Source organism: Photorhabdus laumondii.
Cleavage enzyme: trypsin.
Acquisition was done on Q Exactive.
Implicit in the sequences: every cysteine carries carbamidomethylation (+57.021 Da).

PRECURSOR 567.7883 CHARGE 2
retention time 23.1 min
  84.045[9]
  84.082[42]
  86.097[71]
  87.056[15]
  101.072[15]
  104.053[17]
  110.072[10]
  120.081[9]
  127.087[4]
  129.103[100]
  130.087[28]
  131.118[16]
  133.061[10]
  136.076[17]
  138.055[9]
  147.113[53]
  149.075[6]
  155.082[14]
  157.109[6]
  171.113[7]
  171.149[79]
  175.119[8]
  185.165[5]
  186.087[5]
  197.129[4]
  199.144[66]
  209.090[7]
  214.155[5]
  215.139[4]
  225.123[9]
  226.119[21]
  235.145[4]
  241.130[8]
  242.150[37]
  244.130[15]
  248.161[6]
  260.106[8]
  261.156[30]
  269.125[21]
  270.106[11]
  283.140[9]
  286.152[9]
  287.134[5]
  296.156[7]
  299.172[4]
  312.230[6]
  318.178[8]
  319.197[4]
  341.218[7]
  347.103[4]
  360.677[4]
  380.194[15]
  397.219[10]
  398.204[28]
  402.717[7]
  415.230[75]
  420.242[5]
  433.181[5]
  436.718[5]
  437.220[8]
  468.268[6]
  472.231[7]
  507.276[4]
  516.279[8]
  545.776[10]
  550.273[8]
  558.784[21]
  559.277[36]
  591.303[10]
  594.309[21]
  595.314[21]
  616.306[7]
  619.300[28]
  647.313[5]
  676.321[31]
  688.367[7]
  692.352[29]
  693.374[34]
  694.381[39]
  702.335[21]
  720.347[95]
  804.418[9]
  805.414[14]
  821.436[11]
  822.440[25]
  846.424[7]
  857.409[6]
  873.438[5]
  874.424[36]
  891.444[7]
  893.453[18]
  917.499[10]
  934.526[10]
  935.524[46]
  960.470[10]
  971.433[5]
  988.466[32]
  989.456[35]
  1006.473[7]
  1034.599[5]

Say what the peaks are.
147.113 is y1+, 261.156 is y2+, 318.178 is y3+, 415.230 is y4+, 516.279 is y5+, 286.152 is b2+, 472.231 is b3+, 619.300 is b4+, 720.347 is b5+, 360.677 is b5++, 874.424 is b7+, 988.466 is b8+, 129.103 is y1-H2O+, 130.087 is y1-NH3+, 244.130 is y2-NH3+, 397.219 is y4-H2O+, 398.204 is y4-NH3+, 269.125 is b2-NH3+, 702.335 is b5-H2O+, 971.433 is b8-NH3+, 591.303 is a4+, 692.352 is a5+, 846.424 is a7+, 960.470 is a8+, 558.784 is p-H2O++, 559.277 is p-NH3++, 84.045 is Imm-E-H2O, 84.082 is Imm-K-NH3, 87.056 is Imm-N, 120.081 is Imm-F, 989.456 is b8+ M+1

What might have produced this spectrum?
REWFTPGNK
Match confidence: confident, 99%
Likely also present: VVLQVSSTATK, 2+, precursor 566.83. Ions: 199.144 is b2+, 248.161 is y2+, 312.230 is b3+, 319.197 is y3+, 420.242 is y4+, 507.276 is y5+, 594.309 is y6+, 693.374 is y7+, 821.436 is y8+, 934.526 is y9+